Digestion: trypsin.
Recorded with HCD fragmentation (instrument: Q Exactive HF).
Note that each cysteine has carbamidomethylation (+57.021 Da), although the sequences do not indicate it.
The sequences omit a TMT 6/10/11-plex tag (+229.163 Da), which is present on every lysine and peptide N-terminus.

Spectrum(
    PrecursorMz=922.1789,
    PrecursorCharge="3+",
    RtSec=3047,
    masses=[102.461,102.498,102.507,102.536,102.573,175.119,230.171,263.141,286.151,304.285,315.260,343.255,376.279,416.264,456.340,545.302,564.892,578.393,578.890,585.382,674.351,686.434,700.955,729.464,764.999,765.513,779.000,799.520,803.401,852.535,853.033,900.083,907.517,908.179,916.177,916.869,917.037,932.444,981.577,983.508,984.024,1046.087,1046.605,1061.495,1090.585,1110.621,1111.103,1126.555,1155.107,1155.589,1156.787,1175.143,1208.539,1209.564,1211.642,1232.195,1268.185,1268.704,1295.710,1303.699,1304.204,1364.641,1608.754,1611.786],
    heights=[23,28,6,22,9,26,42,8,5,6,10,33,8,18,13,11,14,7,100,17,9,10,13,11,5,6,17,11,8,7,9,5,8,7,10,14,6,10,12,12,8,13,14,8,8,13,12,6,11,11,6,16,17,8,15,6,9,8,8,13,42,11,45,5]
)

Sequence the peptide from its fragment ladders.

Neutral mass 2763.515 Da (precursor m/z 922.1789, 3+).

Here is the y series, read from the C-terminus and starting from water plus a proton (19.018):
y1 175.119: +156.101 = R
y3 416.264: +241.145 = a gap consistent with L/I + Q
y4 545.302: +129.038 = E
y5 674.351: +129.049 = E
y6 803.401: +129.050 = E
y7 932.444: +129.043 = E
y8 1061.495: +129.051 = E
y 1364.641: +303.146 = a gap consistent with M(+15.99) + R
y 1608.754: +244.113 = a gap consistent with F + P, or L/I + M
Remainder from the last y ion to MH+: 1155.77 = an unread stretch

b series from the N-terminal end, starting value H+ (1.007):
b1 343.255: +342.248 = L/I with the terminal +229.16
b2 456.340: +113.085 = L/I
b3 585.382: +129.042 = E
b4 686.434: +101.052 = T
b5 799.520: +113.086 = L/I
b6 1156.787: +357.267 = K(+229.16)

What the steps support is LLETLK<gap 244.113><gap 303.146>EEEEE<gap 241.145>R; they leave the rest open. Any L could be I.

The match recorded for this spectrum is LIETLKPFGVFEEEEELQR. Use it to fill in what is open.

244.113 Da is PF, whose residues add up to 244.121.
303.146 Da is GVF, whose residues add up to 303.158.
241.145 Da is LQ, whose residues add up to 241.143.
Peptide mass: 2763.510 Da (calculated).

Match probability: 99%
What each peak is:
- b6²⁺, 578.890
- y13, 1608.754
- whole tag, 230.171
- b1, 343.255
- y1, 175.119
- y3, 416.264
- y9, 1208.539
- b3, 585.382
- b10²⁺, 779.000
- b16²⁺, 1175.143
- y18²⁺, 1211.642
- b2, 456.340
- b8²⁺, 700.955
- b14²⁺, 1046.087
- b15²⁺, 1110.621
- y14²⁺, 983.508
- b13²⁺, 981.577
- b5, 799.520
- b9²⁺, 729.464
- y4, 545.302
- y11, 1364.641
- y17²⁺, 1155.107
- a1, 315.260
- y7, 932.444
- precursor-H2O³⁺, 916.177
- b4, 686.434
- b11²⁺+i, 853.033
- y5, 674.351
- y8, 1061.495
- b18²⁺, 1295.710
- y16²⁺, 1090.585
- y6, 803.401
- b11²⁺, 852.535
- b6, 1156.787
- b12²⁺, 917.037
- y2-NH3, 286.151